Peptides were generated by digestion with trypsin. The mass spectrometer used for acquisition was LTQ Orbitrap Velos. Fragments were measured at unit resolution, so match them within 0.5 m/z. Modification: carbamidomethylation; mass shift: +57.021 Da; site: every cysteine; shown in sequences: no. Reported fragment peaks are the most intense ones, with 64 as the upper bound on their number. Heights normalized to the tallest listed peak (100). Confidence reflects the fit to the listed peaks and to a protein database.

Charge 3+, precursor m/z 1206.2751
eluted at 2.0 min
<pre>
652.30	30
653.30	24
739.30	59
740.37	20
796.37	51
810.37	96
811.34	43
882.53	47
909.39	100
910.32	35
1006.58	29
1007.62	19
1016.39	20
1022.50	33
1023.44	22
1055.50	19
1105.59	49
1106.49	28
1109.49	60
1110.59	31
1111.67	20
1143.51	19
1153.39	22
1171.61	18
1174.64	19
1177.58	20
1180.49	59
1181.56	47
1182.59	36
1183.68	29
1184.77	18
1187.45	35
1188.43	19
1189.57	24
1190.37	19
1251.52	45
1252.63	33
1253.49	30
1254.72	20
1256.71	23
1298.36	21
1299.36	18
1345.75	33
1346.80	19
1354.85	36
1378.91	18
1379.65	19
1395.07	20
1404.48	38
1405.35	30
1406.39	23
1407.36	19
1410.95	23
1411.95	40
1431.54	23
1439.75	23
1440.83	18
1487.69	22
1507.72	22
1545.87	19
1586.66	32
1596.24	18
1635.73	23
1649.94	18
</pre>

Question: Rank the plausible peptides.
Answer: DNRPVTLPIVFADM[+15.9949]PDLAQQQAASIVASWFGSR [99%]

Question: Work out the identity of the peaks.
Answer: 652.30 is y5; 739.30 is y6; 740.37 is y6 isotope; 796.37 is b7; 810.37 is y7; 811.34 is y7 isotope; 909.39 is y8; 910.32 is y8 isotope; 1006.58 is b9; 1007.62 is b9 isotope; 1016.39 is y19++; 1022.50 is y9; 1023.44 is y9 isotope; 1055.50 is b19++; 1105.59 is b10; 1106.49 is b10 isotope; 1109.49 is y10; 1110.59 is y10 isotope; 1180.49 is y11; 1181.56 is y11 isotope; 1251.52 is y12; 1256.71 is y23++; 1298.36 is b24++; 1345.75 is b25-H2O++; 1354.85 is b25++; 1379.65 is y13; 1404.48 is b26++; 1439.75 is b27++; 1507.72 is y14; 1635.73 is y15; 1649.94 is b30++